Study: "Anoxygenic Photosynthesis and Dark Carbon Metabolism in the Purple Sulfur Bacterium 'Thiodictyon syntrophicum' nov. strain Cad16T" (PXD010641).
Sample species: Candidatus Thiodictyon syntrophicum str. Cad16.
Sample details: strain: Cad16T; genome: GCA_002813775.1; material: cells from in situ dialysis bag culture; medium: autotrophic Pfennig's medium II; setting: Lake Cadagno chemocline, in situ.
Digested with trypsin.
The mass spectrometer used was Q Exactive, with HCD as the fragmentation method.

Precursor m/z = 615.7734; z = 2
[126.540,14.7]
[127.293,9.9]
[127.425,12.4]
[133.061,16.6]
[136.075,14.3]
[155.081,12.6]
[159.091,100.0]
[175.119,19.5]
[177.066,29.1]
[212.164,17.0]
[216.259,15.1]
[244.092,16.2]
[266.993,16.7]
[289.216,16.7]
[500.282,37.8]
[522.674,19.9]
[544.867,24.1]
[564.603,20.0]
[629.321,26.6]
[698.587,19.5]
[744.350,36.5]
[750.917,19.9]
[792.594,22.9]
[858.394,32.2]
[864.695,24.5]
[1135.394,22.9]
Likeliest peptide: DAWNDEPEVR (confident)
Modifications: none | Theoretical neutral mass: 1229.5313 Da | Intensity explained: 41% | Cleavages seen: 5 of 9 | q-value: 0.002 | Protein match: SCP-2 sterol transfer family protein (THSYN_06835, A0A2K8U521) | Position in protein: 15-24 | Organism: Candidatus Thiodictyon | Precursor neutral mass: 1229.532 Da | Order not shown by the fragments: D1-W3, P7-V9
Fragment ions:
  159.091 W immonium
  175.119 y1
  500.282 y4
  629.321 y5
  744.350 y6
  858.394 y7